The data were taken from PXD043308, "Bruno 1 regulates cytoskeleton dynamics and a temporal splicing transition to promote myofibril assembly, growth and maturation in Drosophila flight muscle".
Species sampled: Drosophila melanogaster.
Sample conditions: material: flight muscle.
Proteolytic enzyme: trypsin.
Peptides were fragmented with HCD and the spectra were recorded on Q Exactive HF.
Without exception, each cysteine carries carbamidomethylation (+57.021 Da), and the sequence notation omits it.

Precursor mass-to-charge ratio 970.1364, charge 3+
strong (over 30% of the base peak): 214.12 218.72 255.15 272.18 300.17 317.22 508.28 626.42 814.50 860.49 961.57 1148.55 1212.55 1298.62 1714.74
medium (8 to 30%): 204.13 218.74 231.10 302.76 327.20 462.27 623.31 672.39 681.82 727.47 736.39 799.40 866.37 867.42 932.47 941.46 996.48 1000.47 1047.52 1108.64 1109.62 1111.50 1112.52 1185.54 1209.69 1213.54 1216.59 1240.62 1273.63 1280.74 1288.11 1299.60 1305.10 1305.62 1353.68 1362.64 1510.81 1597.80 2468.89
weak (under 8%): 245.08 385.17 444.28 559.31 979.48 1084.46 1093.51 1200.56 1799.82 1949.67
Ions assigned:
a2: 272.18
b2: 300.17
y4-CH4SO: 444.28
y4: 508.28
y5-CH4SO: 559.31
y5: 623.31
y6-CH4SO: 672.39
y6: 736.39
b13(2+): 799.40
y7: 867.42
y8: 996.48
y9-H2O: 1093.51
y9: 1111.50
y10-CH4SO: 1148.55
y10: 1212.55
b10: 1240.62
y22(2+): 1305.10
y12-CH4SO: 1362.64
b13: 1597.80
Putative peptide: WLLGQLERDEIEDVTDEMLDTM[+15.9949]IK (0.90)
Modified residues: oxidation on M22 | Calculated mass: 2907.3882 Da | Precursor mass error: -0.3 ppm | Intensity explained: 35% | Backbone bonds with an ion: 10 of 23 | Order taken from the database: W1-L2, L3-E10, I11-D13, T21-K24